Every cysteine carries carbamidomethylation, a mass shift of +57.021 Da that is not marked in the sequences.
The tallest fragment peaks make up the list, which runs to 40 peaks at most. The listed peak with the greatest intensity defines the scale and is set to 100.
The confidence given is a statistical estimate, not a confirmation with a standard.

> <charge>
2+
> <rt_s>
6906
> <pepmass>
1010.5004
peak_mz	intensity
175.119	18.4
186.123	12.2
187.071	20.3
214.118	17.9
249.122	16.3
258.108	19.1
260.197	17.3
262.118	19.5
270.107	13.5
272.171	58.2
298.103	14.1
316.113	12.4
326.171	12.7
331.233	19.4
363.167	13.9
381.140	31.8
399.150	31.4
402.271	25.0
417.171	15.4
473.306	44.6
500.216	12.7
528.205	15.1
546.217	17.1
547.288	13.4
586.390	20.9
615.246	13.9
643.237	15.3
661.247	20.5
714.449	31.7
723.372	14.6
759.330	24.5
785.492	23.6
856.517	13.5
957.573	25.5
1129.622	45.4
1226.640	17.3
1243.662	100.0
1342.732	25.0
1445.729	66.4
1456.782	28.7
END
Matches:
#1 EGETFNVNGDTAAGAIAAALK (confidence 0.99)
Elemental formula: C86H138N24O32 | Theoretical neutral mass: 2018.9909 Da | Error: -2.3 ppm | Intensity explained: 67% | Protein match: Acetylglutamate kinase (argB, Q5LW17) | Residues: 179-199
Assigned peaks: {"186.123": "int NV-CO", "187.071": "b2", "214.118": "int NV", "249.122": "int TF", "260.197": "y2", "262.118": "int FN", "298.103": "b3-H2O", "316.113": "b3", "331.233": "y3", "363.167": "int TFN", "399.150": "b4-H2O", "402.271": "y4", "473.306": "y5", "546.217": "b5-H2O", "586.390": "y6", "661.247": "b6-NH3", "714.449": "y8", "759.330": "b7-H2O", "785.492": "y9", "856.517": "y10", "957.573": "y11", "1129.622": "y13", "1226.640": "y14-NH3", "1243.662": "y14", "1342.732": "y15", "1456.782": "y16"}

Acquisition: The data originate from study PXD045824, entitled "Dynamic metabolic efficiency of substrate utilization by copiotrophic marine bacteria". Species listed for the study: Alteromonas macleodii and Ruegeria pomeroyi DSS-3. The sample: strain: DSS-3; material: cells; medium: acetate. The enzyme used for digestion was trypsin. Measurements were performed with Orbitrap Fusion as the instrument.